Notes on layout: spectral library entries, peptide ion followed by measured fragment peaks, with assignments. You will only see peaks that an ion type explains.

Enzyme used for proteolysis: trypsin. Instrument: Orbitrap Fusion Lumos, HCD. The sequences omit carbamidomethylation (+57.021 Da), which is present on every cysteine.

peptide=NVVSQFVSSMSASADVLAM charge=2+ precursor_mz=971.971
120.081 113 Imm-F
186.124 121 a2
214.119 208 b2
221.096 218 y2
313.188 368 b3
334.180 279 y3
510.268 148 b5-H2O
528.280 161 b5
658.323 276 b6-NH3
675.352 322 b6
706.344 252 y7
757.391 133 b7-NH3
774.415 999 b7
861.443 235 b8
864.421 203 y9
962.956 167 p-H2O 2+
1061.511 276 b10-H2O
1079.522 151 b10
1082.489 159 y11
1149.530 124 b11-NH3
1166.551 193 b11
1169.519 271 y12
1219.574 246 b12-H2O
1395.663 143 b14
1510.690 230 b15
1609.756 237 b16
1610.759 287 b16 13C
Confidence: firm, 99%

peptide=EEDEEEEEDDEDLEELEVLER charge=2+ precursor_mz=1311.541
175.119 322 y1
304.162 367 y2
417.246 999 y3
503.162 149 b4
516.315 578 y4
614.195 121 b5-H2O
632.206 205 b5
645.358 601 y5
743.236 112 b6-H2O
758.441 410 y6
761.249 267 b6
872.281 110 b7-H2O
887.485 572 y7
890.293 274 b7
1001.322 96 b8-H2O
1016.529 517 y8
1019.335 271 b8
1129.614 281 y9
1134.355 164 b9
1244.641 375 y10
1249.384 139 b10
1302.520 461 p-H2O 2+
1373.680 185 y11
1378.438 188 b11
1488.709 328 y12
1493.468 174 b12
1588.524 88 b13-H2O
1603.735 446 y13
1606.532 156 b13
1732.777 337 y14
1735.571 174 b14
1861.817 233 y15
1977.715 142 b16
1990.864 167 y16
2106.761 110 b17
2205.821 146 b18
Confidence: firm, 99%